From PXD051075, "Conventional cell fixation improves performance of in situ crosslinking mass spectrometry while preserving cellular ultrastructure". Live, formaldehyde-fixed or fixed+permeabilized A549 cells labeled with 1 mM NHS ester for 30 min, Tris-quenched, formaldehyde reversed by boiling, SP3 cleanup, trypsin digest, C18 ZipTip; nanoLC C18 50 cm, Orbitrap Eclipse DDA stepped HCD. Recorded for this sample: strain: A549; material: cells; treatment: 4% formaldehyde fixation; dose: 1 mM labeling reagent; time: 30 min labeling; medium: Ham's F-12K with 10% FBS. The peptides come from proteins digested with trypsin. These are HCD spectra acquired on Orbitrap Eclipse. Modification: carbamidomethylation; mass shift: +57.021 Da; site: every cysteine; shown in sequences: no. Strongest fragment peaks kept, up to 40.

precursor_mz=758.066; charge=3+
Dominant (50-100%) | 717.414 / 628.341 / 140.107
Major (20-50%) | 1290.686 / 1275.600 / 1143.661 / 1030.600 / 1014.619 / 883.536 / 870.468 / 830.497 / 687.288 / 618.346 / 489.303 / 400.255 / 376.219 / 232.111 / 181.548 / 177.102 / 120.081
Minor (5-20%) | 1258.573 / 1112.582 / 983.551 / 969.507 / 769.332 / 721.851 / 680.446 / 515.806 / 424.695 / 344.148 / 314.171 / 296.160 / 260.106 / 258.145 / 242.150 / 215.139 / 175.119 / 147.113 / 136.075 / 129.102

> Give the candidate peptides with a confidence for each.
#1 CVANNQVETLEK[Propionyl]LVELTQK (90%)

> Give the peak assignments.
{"129.102": "y1-H2O", "147.113": "y1", "232.111": "a2", "258.145": "y2-NH3", "260.106": "b2", "376.219": "y3", "489.303": "y4", "618.346": "y5", "687.288": "b6", "717.414": "y6", "721.851": "b12^2+", "769.332": "b7-NH3", "830.497": "y7", "1014.619": "y8", "1143.661": "y9", "1258.573": "b11"}

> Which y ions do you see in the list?
y1, y3, y4, y5, y6, y7, y8 and y9.

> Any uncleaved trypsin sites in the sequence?
Zero.

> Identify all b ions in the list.
b2, b6, b11 and b12.